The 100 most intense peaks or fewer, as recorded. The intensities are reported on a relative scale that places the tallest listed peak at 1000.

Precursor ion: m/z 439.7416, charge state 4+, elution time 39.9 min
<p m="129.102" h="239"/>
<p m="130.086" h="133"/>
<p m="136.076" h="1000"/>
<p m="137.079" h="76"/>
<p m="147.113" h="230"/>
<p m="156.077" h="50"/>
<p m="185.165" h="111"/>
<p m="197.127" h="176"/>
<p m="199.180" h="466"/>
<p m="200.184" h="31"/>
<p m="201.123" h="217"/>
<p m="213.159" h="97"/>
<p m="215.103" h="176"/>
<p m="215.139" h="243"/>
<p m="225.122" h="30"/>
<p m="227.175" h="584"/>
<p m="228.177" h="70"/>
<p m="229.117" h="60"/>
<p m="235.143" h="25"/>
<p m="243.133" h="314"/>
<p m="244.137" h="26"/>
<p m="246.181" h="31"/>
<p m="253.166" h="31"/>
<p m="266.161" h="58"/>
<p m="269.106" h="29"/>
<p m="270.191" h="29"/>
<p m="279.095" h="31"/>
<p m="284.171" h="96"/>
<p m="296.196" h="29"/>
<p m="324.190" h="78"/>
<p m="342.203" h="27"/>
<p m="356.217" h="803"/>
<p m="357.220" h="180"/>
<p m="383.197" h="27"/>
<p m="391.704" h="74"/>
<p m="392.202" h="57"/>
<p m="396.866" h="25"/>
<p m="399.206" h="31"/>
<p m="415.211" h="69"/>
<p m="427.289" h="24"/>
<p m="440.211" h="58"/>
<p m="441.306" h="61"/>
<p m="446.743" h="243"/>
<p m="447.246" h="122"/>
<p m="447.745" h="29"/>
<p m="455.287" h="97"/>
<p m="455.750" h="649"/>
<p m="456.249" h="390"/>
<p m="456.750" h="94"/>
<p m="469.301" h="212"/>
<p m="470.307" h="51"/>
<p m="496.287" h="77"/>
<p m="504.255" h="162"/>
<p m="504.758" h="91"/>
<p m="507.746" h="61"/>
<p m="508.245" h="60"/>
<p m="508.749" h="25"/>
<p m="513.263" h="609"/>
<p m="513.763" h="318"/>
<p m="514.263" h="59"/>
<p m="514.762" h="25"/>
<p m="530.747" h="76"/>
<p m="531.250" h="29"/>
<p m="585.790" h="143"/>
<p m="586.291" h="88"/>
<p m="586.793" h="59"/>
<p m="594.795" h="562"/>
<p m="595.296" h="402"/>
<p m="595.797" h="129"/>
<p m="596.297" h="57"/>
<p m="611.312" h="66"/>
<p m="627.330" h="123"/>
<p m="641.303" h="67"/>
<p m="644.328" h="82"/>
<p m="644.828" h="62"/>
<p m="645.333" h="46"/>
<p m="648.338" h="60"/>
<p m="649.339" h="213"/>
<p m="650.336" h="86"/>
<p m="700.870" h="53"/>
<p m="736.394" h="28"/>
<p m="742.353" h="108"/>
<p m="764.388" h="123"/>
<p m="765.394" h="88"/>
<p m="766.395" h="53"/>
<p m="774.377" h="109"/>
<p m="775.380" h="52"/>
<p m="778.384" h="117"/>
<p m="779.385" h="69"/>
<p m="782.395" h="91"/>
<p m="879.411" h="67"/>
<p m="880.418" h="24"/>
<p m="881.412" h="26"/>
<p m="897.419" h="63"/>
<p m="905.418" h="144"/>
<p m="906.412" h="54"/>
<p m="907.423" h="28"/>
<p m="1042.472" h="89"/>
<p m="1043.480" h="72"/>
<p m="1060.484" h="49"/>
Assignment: ILELVYDIRPEMHK 0.99
PTMs: none
Elemental formula: C80H130N20O22S
Calculated monoisotopic mass: 1754.9389 Da
Mass error: -0.9 ppm
Bond coverage: 11 of 13
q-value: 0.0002
Residues whose order the peaks leave open: P10-E11
Explained peaks: 129.102 (y1-H2O), 130.086 (y1-NH3), 136.076 (imm. Y), 137.079 (imm. Y isotope), 147.113 (y1), 185.165 (internal-LV-CO), 199.180 (a2), 200.184 (a2 isotope), 201.123 (internal-DI-CO), 213.159 (internal-LV), 215.139 (internal-LE-CO), 225.122 (internal-LE-H2O), 227.175 (b2), 228.177 (b2 isotope), 229.117 (internal-DI), 243.133 (internal-LE), 244.137 (internal-LE isotope), 266.161 (y2-H2O), 269.106 (internal-MH), 270.191 (internal-IR), 279.095 (internal-YD), 284.171 (y2), 324.190 (internal-ELV-H2O), 342.203 (internal-ELV), 356.217 (b3), 357.220 (b3 isotope), 383.197 (y12++++), 396.866 (y9+++), 399.206 (y6++), 415.211 (y3), 441.306 (a4), 446.743 (y7-H2O++), 447.246 (y7-H2O++ isotope), 447.745 (y7-H2O++ 2nd isotope), 455.287 (internal-LELV), 455.750 (y7++), 456.249 (y7++ isotope), 456.750 (y7++ 2nd isotope), 469.301 (b4), 470.307 (b4 isotope), 496.287 (internal-IRPE), 504.255 (y8-H2O++), 504.758 (y8-H2O++ isotope), 513.263 (y8++), 513.763 (y8++ isotope), 514.263 (y8++ 2nd isotope), 514.762 (y8++ 3rd isotope), 585.790 (y9-H2O++), 586.291 (y9-H2O++ isotope), 586.793 (y9-H2O++ 2nd isotope), 594.795 (y9++), 595.296 (y9++ isotope), 595.797 (y9++ 2nd isotope), 596.297 (y9++ 3rd isotope), 641.303 (y5), 644.328 (y10++), 644.828 (y10++ isotope), 645.333 (y10++ 2nd isotope), 700.870 (y11++)

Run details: Sample conditions: material: salivary glands (mature females); extract: soluble protein, trypsin digest. The digestion used trypsin. Note that the instrument was Q Exactive Plus.